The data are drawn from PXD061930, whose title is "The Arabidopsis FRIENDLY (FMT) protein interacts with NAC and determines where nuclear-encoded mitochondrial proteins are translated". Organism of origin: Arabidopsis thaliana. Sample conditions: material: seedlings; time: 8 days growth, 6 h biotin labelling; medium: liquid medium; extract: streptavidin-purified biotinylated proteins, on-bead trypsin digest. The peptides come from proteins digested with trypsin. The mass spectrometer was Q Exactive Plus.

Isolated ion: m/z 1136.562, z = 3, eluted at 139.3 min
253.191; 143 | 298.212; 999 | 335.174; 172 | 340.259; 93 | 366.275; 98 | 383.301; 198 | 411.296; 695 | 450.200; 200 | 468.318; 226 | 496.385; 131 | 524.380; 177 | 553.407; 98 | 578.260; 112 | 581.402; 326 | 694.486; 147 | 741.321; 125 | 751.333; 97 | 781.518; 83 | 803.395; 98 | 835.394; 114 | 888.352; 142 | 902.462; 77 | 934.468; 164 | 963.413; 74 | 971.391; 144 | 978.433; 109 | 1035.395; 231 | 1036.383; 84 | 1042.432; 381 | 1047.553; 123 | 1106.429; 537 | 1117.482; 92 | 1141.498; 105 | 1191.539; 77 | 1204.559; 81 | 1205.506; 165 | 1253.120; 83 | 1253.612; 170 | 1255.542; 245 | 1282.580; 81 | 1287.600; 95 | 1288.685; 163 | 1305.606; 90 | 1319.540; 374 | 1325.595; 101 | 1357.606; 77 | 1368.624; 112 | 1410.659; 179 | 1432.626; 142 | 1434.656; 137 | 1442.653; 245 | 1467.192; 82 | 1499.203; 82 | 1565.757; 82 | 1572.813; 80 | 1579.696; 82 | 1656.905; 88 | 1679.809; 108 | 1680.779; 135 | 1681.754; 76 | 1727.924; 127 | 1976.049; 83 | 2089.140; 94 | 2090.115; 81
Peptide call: ALLLLGLSSGPDHPDVAATFINVAM[Oxidation]M[Oxidation]YQDMGK 0.99
Modified residues: oxidation on M25 and oxidation on M26 | Share of listed intensity explained: 71% | Cleavages seen: 19 of 31 | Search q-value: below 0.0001
Peaks accounted for:
* 298.212 = b3
* 335.174 = y3
* 340.259 = LLL internal
* 383.301 = a4
* 411.296 = b4
* 450.200 = y4
* 496.385 = a5
* 524.380 = b5
* 553.407 = a6
* 578.260 = y5
* 581.402 = b6
* 694.486 = b7
* 741.321 = y6
* 781.518 = b8
* 888.352 = y7
* 971.391 = y8-CH4SO
* 1035.395 = y8
* 1042.432 = y9-CH4SO
* 1106.429 = y9
* 1141.498 = y10-CH4SO
* 1205.506 = y10
* 1255.542 = y11-CH4SO
* 1319.540 = y11
* 1325.595 = y25-CH4SO(2+)
* 1357.606 = y25(2+)
* 1368.624 = y12-CH4SO
* 1410.659 = y27-CH4SO(2+)
* 1432.626 = y12
* 1442.653 = y27(2+)
* 1467.192 = y28-CH4SO(2+)
* 1499.203 = y28(2+)
* 1579.696 = y13
* 1656.905 = b17
* 1727.924 = b18
* 1976.049 = b20
* 2089.140 = b21